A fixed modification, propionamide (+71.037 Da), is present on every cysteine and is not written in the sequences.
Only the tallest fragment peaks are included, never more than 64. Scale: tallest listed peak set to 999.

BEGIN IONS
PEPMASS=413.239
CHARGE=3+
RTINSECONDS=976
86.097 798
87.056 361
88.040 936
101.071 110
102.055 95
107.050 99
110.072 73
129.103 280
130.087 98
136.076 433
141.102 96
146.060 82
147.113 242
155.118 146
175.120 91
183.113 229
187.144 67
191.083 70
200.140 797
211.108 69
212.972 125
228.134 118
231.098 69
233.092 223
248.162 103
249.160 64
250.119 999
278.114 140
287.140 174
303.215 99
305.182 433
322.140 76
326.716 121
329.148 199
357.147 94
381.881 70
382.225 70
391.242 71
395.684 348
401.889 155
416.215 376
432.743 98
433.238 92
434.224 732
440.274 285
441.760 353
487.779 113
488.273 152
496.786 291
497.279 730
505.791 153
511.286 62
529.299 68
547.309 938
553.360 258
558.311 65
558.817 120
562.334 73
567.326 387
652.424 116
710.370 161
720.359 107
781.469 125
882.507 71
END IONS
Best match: NLQTEVIHRK
Conf.: 99%
Alternatives: none
Modified residues: none | Formula: C53H92N18O16 | Matched intensity: 39% | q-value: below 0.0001 | From protein: Peroxisomal acyl-coenzyme A oxidase 1 (ACOX1, Q3SZP5) | Location: 501-510 | Organism: Bos taurus | Order taken from the database: none
Labelled peaks: y1 (147.113), y2 (303.215), y3 (440.274), y4 (553.360), y5 (652.424), y5^2+ (326.716), y6 (781.469), y6^2+ (391.242), y7 (882.507), y7^2+ (441.760), y8^2+ (505.791), y9^2+ (562.334), b2 (228.134), y1-H2O (129.103), y1-NH3 (130.087), y8-H2O^2+ (496.786), y8-NH3^2+ (497.279), b2-NH3 (211.108), a1 (87.056), a2 (200.140), immonium L/I (86.097), immonium Q (101.071), immonium E (102.055), immonium H (110.072)
Likely co-fragmented peptide: NYIEGTK [z=2] - y2 (248.162), b2 (278.114), y3 (305.182), y4 (434.224), y5 (547.309), y6 (710.370)

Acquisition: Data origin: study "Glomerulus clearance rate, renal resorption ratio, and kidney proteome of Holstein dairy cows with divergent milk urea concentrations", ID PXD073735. Derived from Bos taurus. Proteolysis: trypsin. Spectrometer: Q Exactive HF.